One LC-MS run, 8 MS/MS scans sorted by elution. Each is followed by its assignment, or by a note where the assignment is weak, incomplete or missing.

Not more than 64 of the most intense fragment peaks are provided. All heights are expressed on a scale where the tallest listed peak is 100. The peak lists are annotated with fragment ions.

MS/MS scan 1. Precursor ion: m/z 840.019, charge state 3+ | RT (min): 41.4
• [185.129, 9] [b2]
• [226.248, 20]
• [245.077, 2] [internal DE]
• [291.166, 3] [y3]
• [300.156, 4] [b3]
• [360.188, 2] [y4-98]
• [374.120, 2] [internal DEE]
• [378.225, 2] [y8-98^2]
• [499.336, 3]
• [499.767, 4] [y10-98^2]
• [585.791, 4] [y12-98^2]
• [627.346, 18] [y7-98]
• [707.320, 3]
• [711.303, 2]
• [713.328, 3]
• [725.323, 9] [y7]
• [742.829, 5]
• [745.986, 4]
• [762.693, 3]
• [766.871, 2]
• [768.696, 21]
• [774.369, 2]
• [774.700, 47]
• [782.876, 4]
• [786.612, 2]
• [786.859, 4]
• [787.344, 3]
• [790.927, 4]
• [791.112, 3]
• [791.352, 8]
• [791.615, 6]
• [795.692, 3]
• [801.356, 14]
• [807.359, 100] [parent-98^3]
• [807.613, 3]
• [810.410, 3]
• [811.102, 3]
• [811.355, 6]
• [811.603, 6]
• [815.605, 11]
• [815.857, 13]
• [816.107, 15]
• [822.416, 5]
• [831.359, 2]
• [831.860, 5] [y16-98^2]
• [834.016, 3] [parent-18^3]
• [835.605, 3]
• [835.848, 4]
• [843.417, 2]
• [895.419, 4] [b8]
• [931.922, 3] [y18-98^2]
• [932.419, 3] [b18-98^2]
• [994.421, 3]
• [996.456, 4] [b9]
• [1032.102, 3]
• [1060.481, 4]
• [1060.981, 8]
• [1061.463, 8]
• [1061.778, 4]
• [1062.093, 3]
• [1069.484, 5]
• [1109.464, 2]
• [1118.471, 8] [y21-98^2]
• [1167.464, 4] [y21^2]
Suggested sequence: AIDEESLHTSS(ph)GDNEKPAVS(ph)SGK [35%]; AIDEESLHTS(ph)SGDNEKPAVS(ph)SGK [35%]; AIDEESLHT(ph)SSGDNEKPAVS(ph)SGK [15%]; AIDEESLHTSS(ph)GDNEKPAVSS(ph)GK [5%]
The peaks do not settle the modification site.

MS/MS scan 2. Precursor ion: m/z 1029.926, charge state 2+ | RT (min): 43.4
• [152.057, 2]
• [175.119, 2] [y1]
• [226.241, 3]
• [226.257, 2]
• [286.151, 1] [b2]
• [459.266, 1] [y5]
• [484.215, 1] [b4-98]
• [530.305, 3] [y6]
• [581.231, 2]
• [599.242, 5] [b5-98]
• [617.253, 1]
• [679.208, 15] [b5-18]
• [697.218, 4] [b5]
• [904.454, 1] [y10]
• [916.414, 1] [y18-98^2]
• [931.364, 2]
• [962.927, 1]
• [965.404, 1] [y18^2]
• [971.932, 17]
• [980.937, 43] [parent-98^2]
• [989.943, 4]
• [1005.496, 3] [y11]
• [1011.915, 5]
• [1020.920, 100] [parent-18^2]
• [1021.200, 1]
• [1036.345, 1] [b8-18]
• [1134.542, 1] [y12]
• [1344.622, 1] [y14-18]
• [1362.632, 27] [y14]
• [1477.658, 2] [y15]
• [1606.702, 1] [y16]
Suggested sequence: ERS(ph)EDPMETSSAEAGGGIR [99%]
PTMs: phosphorylation on S3 | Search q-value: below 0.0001 | From protein: Zinc-finger homeodomain protein 1 (ZHD1, Q9FKP8)

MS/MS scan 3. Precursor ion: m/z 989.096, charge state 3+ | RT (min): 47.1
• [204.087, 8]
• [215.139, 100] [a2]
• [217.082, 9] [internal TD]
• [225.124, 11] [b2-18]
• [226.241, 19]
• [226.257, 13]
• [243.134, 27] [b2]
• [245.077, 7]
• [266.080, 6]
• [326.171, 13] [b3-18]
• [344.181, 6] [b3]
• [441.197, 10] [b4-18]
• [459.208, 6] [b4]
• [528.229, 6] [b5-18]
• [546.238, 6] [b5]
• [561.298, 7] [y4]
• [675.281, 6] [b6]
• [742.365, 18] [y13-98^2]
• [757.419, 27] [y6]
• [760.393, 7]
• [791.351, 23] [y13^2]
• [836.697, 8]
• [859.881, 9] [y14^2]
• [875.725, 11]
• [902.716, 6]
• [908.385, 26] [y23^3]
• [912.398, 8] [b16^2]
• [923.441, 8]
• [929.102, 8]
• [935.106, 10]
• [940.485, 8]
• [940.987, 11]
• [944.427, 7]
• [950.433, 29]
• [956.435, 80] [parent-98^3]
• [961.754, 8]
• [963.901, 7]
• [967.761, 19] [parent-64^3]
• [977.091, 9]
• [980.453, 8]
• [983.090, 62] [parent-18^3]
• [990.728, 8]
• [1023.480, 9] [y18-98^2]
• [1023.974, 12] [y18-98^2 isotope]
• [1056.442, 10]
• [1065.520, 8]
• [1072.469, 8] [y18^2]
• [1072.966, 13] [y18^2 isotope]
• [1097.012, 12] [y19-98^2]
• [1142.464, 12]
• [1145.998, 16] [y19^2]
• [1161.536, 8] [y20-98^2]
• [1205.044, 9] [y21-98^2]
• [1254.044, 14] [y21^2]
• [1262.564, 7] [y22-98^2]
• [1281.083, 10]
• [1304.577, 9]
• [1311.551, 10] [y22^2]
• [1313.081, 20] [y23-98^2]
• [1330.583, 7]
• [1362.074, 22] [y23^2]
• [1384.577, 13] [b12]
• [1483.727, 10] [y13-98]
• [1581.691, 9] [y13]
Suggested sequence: EITDSEFSNSHHPQVDM(ox)AS(ph)PVREEK [90%]
PTMs: oxidation on M17 and phosphorylation on S19 | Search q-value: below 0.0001

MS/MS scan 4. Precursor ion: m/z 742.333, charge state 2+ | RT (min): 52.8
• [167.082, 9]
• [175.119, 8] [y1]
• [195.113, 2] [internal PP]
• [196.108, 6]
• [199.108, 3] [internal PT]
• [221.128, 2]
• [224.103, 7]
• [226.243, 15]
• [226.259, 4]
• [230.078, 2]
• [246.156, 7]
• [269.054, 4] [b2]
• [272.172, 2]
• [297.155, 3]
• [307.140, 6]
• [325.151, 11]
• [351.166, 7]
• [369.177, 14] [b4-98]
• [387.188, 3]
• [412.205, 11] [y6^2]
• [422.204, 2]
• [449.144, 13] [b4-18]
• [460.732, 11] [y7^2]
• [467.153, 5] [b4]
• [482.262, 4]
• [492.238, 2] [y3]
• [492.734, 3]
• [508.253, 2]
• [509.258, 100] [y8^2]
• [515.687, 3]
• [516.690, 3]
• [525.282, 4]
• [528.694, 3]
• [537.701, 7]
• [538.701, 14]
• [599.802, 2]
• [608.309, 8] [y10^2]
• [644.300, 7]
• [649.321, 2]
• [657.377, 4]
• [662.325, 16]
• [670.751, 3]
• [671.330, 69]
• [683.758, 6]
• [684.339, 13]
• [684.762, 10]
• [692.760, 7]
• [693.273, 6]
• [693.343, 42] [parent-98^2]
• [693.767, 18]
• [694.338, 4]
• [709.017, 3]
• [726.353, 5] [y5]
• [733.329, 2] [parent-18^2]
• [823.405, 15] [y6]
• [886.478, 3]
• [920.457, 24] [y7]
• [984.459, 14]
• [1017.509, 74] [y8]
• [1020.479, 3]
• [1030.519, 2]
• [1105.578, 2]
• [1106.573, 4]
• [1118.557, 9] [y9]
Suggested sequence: TS(ph)PTPPPPHWMR [80%]; T(ph)SPTPPPPHWMR [15%]
The peaks do not settle the modification site.

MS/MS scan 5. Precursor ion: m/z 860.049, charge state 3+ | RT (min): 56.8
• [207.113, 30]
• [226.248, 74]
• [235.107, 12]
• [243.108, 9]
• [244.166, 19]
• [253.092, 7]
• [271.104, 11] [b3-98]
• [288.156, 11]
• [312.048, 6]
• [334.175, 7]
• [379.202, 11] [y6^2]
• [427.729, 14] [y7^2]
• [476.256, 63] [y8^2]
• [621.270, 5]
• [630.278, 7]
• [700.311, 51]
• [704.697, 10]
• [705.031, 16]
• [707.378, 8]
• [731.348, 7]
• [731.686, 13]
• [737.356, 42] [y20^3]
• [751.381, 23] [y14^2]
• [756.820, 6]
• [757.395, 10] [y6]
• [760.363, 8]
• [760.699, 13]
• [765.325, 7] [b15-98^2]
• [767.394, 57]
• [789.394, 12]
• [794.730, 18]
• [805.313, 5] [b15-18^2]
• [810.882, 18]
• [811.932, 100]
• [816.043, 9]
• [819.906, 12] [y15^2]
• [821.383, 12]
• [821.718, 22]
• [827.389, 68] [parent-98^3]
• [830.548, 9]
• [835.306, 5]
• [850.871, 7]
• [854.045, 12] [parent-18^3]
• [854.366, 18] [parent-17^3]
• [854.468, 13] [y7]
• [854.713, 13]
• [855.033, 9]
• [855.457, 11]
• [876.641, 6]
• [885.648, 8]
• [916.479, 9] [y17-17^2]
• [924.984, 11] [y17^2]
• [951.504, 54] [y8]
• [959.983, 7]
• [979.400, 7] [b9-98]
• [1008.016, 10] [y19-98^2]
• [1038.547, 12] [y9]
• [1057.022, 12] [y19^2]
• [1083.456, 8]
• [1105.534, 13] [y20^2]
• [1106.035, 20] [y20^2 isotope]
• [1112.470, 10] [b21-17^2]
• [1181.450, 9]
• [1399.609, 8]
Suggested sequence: NSS(ph)PPS(ph)PLHPAASHSPPPPQPYR [60%]; NS(ph)SPPS(ph)PLHPAASHSPPPPQPYR [25%]
The peaks do not settle the modification site.

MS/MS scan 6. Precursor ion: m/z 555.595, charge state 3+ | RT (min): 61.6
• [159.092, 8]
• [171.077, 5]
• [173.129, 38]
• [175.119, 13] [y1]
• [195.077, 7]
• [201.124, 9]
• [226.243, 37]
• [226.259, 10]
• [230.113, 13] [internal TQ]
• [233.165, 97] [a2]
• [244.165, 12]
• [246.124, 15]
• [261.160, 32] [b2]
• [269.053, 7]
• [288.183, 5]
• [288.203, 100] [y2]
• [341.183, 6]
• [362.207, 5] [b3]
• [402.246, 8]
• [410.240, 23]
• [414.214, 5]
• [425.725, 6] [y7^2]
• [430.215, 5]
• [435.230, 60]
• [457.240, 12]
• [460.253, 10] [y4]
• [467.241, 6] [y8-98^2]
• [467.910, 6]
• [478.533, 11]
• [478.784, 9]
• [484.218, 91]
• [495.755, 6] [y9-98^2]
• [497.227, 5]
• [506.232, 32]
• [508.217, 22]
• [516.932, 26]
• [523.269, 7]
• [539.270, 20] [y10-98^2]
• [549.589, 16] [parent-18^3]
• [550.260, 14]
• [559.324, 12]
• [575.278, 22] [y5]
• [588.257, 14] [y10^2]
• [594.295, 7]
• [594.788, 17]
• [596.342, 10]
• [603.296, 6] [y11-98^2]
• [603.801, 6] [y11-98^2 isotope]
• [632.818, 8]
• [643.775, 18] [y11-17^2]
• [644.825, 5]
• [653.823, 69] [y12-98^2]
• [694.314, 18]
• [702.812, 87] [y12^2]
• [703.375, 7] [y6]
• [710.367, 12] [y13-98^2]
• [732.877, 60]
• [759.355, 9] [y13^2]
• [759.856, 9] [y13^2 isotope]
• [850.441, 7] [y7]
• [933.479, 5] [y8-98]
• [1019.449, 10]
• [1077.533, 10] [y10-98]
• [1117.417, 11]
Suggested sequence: FLTQSGT(ph)FKDGDLR [98%]
PTMs: phosphorylation on T7

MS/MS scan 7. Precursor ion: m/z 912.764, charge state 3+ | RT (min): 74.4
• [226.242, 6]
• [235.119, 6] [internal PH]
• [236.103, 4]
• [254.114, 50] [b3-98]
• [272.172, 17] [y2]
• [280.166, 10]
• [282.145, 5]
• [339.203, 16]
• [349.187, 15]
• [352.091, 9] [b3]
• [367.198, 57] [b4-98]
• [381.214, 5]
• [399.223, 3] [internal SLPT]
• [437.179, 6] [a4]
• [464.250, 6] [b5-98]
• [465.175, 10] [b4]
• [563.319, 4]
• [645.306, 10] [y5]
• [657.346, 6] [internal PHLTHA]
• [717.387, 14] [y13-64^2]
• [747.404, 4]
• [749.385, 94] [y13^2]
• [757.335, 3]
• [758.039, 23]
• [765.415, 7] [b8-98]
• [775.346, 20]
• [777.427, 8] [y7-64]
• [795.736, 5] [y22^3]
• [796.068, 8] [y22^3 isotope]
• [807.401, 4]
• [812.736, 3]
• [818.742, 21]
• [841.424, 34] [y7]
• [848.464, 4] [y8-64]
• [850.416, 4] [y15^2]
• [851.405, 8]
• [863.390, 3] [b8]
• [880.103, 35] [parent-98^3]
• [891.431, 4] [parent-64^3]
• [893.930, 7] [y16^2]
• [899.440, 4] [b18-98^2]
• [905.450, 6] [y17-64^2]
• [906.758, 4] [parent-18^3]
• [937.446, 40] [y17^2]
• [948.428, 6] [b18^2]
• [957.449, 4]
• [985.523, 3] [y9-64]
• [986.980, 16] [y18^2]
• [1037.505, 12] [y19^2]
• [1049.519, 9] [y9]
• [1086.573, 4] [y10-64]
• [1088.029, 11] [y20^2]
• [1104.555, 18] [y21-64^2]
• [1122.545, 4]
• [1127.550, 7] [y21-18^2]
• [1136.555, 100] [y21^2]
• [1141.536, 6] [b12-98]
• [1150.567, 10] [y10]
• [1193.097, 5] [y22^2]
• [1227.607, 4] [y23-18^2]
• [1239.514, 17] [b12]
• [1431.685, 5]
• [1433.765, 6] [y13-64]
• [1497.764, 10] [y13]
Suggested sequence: S(ph)PSLPTTVSSSDPHLTHAPVPM(ox)EPR [65%]; SPS(ph)LPTTVSSSDPHLTHAPVPM(ox)EPR [35%]
The peaks do not settle the modification site.

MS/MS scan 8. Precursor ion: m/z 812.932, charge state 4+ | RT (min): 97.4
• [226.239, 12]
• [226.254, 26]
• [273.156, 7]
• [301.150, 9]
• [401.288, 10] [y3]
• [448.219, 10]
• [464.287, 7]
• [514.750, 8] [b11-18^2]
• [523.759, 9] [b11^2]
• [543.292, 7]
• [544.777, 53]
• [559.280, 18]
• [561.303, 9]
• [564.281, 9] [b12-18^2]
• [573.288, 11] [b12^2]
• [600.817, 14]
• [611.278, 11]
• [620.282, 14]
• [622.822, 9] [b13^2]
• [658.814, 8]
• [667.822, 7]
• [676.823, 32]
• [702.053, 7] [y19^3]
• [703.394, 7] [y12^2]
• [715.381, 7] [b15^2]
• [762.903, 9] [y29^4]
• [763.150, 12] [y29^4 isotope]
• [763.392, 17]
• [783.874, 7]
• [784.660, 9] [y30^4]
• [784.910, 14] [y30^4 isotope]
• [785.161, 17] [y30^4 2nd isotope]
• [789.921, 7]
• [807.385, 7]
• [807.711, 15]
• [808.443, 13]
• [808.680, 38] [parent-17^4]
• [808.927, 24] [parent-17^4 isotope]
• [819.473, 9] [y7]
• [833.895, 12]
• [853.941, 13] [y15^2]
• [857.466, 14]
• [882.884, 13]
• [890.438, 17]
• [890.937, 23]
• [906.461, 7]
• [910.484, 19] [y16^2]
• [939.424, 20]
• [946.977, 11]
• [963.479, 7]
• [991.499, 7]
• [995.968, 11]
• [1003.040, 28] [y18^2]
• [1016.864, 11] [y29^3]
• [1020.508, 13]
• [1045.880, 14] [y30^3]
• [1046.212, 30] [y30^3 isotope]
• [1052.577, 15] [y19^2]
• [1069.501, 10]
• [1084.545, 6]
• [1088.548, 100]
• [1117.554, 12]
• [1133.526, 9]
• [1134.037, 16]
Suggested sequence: LSGGDHIHAGTVVGKLEGDRESTLGFVDLLR [90%]
PTMs: none | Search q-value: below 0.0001 | From protein: Ribulose bisphosphate carboxylase large chain (rbcL, O03042)

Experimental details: Derived from Arabidopsis thaliana. Sample details: strain: Col-0; genotype: wild type; material: shoot; treatment: abscisic acid (ABA); dose: 50 µM; time: 90 min; extract: phosphopeptide enrichment (HAMMOC). The peptides result from digestion with trypsin. MS/MS on Q Exactive, fragmentation by HCD.